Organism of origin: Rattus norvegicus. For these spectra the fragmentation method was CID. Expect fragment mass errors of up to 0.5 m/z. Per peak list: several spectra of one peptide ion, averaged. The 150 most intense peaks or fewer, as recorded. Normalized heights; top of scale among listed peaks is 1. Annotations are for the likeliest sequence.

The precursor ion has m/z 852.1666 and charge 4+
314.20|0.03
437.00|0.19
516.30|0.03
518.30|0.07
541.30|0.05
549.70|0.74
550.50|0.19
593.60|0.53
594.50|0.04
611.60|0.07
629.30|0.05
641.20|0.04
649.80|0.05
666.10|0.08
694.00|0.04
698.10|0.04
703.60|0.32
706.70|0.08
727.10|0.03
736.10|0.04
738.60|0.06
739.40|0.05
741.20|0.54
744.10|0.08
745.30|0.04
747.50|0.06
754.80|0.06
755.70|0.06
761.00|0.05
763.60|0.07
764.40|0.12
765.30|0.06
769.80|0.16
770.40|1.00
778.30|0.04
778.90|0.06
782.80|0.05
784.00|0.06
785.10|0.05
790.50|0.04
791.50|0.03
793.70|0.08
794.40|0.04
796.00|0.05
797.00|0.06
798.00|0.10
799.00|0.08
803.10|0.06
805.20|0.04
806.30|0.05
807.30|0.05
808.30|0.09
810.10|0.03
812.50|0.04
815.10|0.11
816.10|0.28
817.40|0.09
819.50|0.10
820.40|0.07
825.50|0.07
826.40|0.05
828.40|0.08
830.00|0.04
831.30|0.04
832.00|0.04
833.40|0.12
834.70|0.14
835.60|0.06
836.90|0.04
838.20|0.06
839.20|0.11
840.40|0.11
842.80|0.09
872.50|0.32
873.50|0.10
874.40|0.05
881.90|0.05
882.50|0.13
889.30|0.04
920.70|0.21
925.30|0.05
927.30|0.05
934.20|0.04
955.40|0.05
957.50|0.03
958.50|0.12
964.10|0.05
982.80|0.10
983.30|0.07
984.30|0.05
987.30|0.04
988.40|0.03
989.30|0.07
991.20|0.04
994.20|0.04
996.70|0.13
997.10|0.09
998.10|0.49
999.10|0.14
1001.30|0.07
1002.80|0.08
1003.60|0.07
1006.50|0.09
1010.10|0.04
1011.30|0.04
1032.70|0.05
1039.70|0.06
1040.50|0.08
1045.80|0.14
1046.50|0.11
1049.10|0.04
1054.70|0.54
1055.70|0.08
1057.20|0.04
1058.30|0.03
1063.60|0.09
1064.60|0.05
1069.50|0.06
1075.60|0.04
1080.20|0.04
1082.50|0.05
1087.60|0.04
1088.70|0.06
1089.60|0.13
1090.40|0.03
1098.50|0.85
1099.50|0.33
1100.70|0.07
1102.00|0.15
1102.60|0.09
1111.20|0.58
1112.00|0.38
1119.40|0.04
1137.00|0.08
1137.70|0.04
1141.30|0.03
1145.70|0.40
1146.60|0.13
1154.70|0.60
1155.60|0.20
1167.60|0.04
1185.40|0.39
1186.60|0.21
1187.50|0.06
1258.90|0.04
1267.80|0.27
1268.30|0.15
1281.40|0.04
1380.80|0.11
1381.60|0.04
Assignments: 437.00 -> y8++ | 516.30 -> b5 | 518.30 -> y5 | 549.70 -> y10++ | 593.60 -> y11++ | 770.40 -> y14++ | 872.50 -> y8 | 873.50 -> y8 isotope | 998.10 -> b19++ | 1002.80 -> y28+++ | 1045.80 -> y29+++ or b20-H2O++ | 1054.70 -> b20++ | 1098.50 -> y10 | 1099.50 -> y10 isotope | 1111.20 -> b21++ | 1145.70 -> b22-H2O++ | 1154.70 -> b22++ | 1185.40 -> y11 | 1186.60 -> y11 isotope | 1267.80 -> b24++ or b13
Call: LSAEDLDAPGSPNSHIVYQLLSPEPEQGAENK (99%)
Modifications: none
Calculated mass: 3404.6372 Da
Matched intensity: 44%
Cleavages seen: 9 of 31
Order not shown by the fragments: L1-E4, L6-Y18, P23-E24, P25-Q27, G28-K32